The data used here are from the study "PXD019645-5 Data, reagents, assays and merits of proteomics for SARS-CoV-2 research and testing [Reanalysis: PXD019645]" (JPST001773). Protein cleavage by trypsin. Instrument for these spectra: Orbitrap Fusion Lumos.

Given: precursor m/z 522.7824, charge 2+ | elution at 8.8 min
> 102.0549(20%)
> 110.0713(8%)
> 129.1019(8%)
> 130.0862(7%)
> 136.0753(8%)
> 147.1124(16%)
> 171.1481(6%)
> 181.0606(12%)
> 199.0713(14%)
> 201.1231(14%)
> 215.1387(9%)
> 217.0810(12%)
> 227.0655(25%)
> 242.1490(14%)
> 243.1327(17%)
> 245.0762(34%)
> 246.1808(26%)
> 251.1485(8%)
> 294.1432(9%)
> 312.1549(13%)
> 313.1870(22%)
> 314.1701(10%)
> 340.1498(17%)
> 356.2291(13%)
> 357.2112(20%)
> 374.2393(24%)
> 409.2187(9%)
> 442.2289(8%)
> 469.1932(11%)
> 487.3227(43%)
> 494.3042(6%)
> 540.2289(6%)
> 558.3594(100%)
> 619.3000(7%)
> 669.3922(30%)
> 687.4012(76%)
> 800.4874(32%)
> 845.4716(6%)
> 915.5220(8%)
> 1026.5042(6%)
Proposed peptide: EDLEALQVK - 0.99
PTMs: none
Formula: C45H77N11O17
Precursor error: +0.3 ppm
Bonds covered: 7 of 8
Observed mass: 1043.550 Da
What each peak is: a1 = 102.0549; y1-H2O = 129.1019; y1-NH3 = 130.0862; y1 = 147.1124; internal-LE-CO = 215.1387; a2 = 217.0810; b2-H2O = 227.0655; internal-LQ = 242.1490; internal-LE = 243.1327; b2 = 245.0762; y2 = 246.1808; internal-ALQ = 313.1870; internal-LEA = 314.1701; b3-H2O = 340.1498; y3-H2O = 356.2291; y3-NH3 = 357.2112; y3 = 374.2393; internal-EALQ = 442.2289; b4-H2O = 469.1932; y4 = 487.3227; b5-H2O = 540.2289; y5 = 558.3594; y6-H2O = 669.3922; y6 = 687.4012; y7 = 800.4874